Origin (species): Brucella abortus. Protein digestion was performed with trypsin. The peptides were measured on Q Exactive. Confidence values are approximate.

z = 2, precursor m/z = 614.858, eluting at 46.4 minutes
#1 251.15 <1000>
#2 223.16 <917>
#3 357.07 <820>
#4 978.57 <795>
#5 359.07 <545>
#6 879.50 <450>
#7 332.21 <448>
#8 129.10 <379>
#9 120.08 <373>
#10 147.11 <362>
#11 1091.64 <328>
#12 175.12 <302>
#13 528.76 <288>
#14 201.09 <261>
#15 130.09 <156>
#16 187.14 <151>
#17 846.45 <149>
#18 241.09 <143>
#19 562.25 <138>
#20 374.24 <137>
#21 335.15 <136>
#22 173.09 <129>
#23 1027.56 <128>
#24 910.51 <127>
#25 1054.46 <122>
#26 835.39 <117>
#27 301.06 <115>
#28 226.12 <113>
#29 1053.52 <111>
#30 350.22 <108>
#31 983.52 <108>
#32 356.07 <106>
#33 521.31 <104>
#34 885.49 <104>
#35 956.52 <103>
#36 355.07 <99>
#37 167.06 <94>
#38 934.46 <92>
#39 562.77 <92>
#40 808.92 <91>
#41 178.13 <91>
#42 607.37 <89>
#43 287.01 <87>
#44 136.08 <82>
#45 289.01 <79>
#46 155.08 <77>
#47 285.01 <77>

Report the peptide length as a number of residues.
Residue count: 12.

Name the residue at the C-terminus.
Lysine [K].

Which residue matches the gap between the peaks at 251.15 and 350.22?
They sit 99.07 apart, and that matches valine (V) (residue mass 99.07).

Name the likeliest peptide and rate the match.
HLVSGLTFGAVK
Reliability: 99%

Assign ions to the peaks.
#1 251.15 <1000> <b2>
#2 223.16 <917> <a2>
#3 357.07 <820> <unassigned>
#4 978.57 <795> <y10>
#5 359.07 <545> <unassigned>
#6 879.50 <450> <y9>
#7 332.21 <448> <b3-H2O>
#8 129.10 <379> <y1-H2O>
#9 120.08 <373> <immonium F>
#10 147.11 <362> <y1>
#11 1091.64 <328> <y11>
#12 175.12 <302> <unassigned>
#13 528.76 <288> <unassigned>
#14 201.09 <261> <unassigned>
#15 130.09 <156> <y1-NH3>
#16 187.14 <151> <unassigned>
#17 846.45 <149> <unassigned>
#18 241.09 <143> <unassigned>
#19 562.25 <138> <unassigned>
#20 374.24 <137> <y4>
#21 335.15 <136> <unassigned>
#22 173.09 <129> <unassigned>
#23 1027.56 <128> <unassigned>
#24 910.51 <127> <unassigned>
#25 1054.46 <122> <unassigned>
#26 835.39 <117> <unassigned>
#27 301.06 <115> <unassigned>
#28 226.12 <113> <unassigned>
#29 1053.52 <111> <unassigned>
#30 350.22 <108> <b3>
#31 983.52 <108> <unassigned>
#32 356.07 <106> <unassigned>
#33 521.31 <104> <y5>
#34 885.49 <104> <unassigned>
#35 956.52 <103> <unassigned>
#36 355.07 <99> <unassigned>
#37 167.06 <94> <unassigned>
#38 934.46 <92> <unassigned>
#39 562.77 <92> <unassigned>
#40 808.92 <91> <unassigned>
#41 178.13 <91> <unassigned>
#42 607.37 <89> <b6>
#43 287.01 <87> <unassigned>
#44 136.08 <82> <unassigned>
#45 289.01 <79> <unassigned>
#46 155.08 <77> <unassigned>
#47 285.01 <77> <unassigned>

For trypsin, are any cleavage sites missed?
No missed cleavages.

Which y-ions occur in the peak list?
y1, y4, y5, y9, y10 and y11.

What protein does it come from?
Maltose/maltodextrin transport system permease protein MalG (BruAb1_0232, Q57FE5), residues 279 to 290.